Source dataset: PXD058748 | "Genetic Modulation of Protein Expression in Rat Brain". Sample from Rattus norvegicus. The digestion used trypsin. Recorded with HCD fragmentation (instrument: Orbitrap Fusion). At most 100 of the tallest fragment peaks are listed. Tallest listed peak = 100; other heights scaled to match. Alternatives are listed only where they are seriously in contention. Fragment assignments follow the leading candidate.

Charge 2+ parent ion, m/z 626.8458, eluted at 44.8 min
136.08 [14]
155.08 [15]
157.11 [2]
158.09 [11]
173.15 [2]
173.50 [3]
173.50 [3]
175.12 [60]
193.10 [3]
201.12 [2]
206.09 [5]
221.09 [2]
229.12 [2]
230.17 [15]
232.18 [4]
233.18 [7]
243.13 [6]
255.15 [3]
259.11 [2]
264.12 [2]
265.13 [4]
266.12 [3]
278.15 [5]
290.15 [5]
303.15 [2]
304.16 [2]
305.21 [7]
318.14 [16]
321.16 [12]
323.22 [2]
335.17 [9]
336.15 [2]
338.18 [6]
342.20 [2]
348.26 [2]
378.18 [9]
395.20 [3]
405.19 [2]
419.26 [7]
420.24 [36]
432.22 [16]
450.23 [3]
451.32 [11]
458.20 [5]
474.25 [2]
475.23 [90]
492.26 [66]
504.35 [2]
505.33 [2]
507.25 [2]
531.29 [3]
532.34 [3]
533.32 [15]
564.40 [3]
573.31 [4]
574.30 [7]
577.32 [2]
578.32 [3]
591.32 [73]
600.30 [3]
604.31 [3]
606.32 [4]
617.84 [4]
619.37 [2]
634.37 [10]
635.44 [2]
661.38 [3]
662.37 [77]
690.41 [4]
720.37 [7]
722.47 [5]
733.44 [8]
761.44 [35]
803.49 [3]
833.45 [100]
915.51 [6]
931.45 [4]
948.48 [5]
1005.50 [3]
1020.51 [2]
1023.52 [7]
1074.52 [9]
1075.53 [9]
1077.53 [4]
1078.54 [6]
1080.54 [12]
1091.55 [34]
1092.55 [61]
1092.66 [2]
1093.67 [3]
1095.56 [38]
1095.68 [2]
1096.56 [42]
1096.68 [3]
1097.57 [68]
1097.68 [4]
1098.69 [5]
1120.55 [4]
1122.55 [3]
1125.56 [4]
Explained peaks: 175.12 y1 | 338.18 y2 | 395.20 y3 | 492.26 y4 | 591.32 y5 | 720.37 y6 | 833.45 y7 | 420.24 b1 | 533.32 b2 | 662.37 b3 | 761.44 b4 | 915.51 b6 | 157.11 y1-H2O | 158.09 y1-NH3 | 321.16 y2-NH3 | 378.18 y3-NH3 | 474.25 y4-H2O | 475.23 y4-NH3 | 574.30 y5-NH3 | 505.33 a2 | 634.37 a3 | 733.44 a4 | 617.84 prec-H2O²⁺ | 155.08 PG internal | 193.10 GY-CO internal | 201.12 EV-CO internal | 221.09 GY internal | 229.12 EV internal | 243.13 LE internal | 318.14 PGY internal | 342.20 LEV internal | 136.08 imm(Y) | 305.21 whole tag
Best match: [TMTpro]-DLEVPGYR - 99%
Molecular formula: C50[13C]7H90N12[15N]2O17
Precursor error: -1.1 ppm
Explained intensity: 58%
Measured neutral mass: 1251.677 Da
Residues the ladder does not order: none